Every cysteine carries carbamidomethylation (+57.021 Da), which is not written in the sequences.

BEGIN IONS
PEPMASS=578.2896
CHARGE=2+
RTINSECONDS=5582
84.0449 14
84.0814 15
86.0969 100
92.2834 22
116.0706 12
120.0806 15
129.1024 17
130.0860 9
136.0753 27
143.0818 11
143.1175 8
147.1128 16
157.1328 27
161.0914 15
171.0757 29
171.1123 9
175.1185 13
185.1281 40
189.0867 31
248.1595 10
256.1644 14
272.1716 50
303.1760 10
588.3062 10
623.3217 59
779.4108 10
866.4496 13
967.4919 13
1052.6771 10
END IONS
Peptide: STTSGVPFMTK - 99%
Mods: none
Chemical formula: C50H82N12O17S
Precursor mass error: +0.4 ppm
Protein: Glutamate dehydrogenase (GDH_2, B8C1E2)
Location: 261-271
Order not shown by the fragments: S1-T2, G5-V6, P7-M9
What each peak is: {"y(1) +K": 147.1128, "y(2) +T": 248.1595, "y(5) +PFM": 623.3217, "y(7) +GV": 779.4108, "y(8) +S": 866.4496, "y(9) +T": 967.4919, "b(2) +ST": 189.0867, "y(1)-18": 129.1024, "y(1)-17": 130.0860, "b(2)-18": 171.0757, "a(2)": 161.0914, "Imm-K-17": 84.0814, "Imm-F": 120.0806}

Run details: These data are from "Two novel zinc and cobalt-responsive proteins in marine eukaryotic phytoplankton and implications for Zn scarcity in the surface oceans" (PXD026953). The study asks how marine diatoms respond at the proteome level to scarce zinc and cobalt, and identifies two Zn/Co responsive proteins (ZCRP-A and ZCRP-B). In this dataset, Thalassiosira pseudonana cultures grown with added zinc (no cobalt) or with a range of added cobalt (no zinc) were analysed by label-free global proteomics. Sample details: organism: Thalassiosira pseudonana; strain: CCMP1335; material: whole cells; treatment: zinc added (no cobalt); time: log phase; medium: EDTA-buffered trace metal seawater medium. The proteins had been digested by trypsin. For these measurements the instrument was Q Exactive.